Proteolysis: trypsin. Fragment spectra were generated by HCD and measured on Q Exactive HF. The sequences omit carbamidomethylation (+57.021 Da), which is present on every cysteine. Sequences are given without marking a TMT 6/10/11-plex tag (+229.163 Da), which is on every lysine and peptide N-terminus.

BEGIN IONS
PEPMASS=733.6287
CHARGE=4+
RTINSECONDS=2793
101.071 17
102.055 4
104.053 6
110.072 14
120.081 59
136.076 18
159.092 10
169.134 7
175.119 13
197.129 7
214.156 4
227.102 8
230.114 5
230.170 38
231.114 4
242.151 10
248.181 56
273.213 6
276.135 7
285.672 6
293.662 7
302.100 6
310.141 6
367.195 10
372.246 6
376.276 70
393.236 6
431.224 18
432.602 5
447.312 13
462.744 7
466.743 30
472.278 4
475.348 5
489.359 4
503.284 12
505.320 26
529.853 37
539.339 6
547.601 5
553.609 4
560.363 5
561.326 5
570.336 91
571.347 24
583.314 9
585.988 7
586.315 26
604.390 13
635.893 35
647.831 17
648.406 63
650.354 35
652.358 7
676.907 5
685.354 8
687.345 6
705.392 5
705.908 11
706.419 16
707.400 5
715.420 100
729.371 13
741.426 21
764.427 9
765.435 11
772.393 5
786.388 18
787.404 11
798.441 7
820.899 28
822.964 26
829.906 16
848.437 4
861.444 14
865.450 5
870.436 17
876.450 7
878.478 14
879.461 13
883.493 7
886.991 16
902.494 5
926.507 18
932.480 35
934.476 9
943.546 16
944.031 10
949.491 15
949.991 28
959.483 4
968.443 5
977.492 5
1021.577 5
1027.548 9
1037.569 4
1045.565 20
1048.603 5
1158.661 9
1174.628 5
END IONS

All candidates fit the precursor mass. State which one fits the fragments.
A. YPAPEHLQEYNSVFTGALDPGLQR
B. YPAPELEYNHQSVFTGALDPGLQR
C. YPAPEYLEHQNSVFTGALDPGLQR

Choose A, YPAPEHLQEYNSVFTGALDPGLQR. Matched b and y ions by option: 18 for A, 14 for B and 15 for C.

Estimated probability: 99%
Explained peaks:
101.071,immonium Q
102.055,immonium E
110.072,immonium H
120.081,immonium F
136.076,immonium Y
175.119,y1
230.114,TGA internal
230.170,intact tag
242.151,GAL internal
285.672,y5(2+)
393.236,b1
462.744,b6(2+)
472.278,b2-H2O
561.326,b3
570.336,y5
583.314,b8(2+)
647.831,b9(2+)
685.354,y6
729.371,b10(2+)
786.388,b11(2+)
787.404,b5
798.441,y7
820.899,b12-H2O(2+)
829.906,b12(2+)
870.436,b13-H2O(2+)
926.507,y9
1027.548,y10
1037.569,b7
1174.628,y11